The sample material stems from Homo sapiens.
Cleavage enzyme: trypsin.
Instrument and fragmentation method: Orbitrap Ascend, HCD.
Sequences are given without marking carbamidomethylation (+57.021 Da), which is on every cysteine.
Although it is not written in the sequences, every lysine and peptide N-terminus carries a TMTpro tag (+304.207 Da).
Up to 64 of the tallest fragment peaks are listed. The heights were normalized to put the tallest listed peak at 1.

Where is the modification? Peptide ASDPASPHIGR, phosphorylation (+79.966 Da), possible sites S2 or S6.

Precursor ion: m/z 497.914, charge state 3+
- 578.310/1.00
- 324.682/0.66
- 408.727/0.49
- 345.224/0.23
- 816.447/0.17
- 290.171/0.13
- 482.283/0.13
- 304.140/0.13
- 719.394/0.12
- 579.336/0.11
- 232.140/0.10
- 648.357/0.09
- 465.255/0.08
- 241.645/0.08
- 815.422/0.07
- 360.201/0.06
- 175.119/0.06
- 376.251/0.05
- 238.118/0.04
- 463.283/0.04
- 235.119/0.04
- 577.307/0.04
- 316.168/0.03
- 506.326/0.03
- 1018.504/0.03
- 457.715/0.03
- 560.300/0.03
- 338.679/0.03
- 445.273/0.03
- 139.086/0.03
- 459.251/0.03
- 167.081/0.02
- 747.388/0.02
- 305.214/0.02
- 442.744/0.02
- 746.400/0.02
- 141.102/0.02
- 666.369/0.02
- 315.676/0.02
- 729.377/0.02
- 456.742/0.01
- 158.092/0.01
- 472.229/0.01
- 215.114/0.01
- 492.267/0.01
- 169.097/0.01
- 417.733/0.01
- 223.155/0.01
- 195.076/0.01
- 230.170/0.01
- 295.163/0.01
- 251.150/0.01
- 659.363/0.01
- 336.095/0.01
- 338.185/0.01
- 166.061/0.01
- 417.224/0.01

The position is S6, as in ASDPAS[Phospho]PHIGR. When tested against y8²⁺ at 457.715, b2 at 463.283 and b3 at 578.310, the placement at S6 holds and the placement at S2 does not.

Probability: 0.99
Annotation:
PA-CO internal 141.10
y1-NH3 158.09
PA internal 169.10
y1 175.12
y2-NH3 215.11
HI-CO internal 223.16
y2 232.14
PH internal 235.12
y4²⁺ 241.65
HI internal 251.15
y5²⁺ 290.17
cleaved tag 305.21
y6-H3PO4²⁺ 324.68
PAS[Phospho] internal 336.10
y3 345.22
y7-H3PO4²⁺ 360.20
b1 376.25
y8-H3PO4²⁺ 408.73
b2-H2O 445.27
y8²⁺ 457.72
b2 463.28
p-H3PO4³⁺ 465.26
y4 482.28
b3-H2O 560.30
b3 578.31
y5 579.34
y6-H3PO4 648.36
y7-H3PO4 719.39
b5 746.40
b6-H3PO4 815.42
y8-H3PO4 816.45
y10-H3PO4 1018.50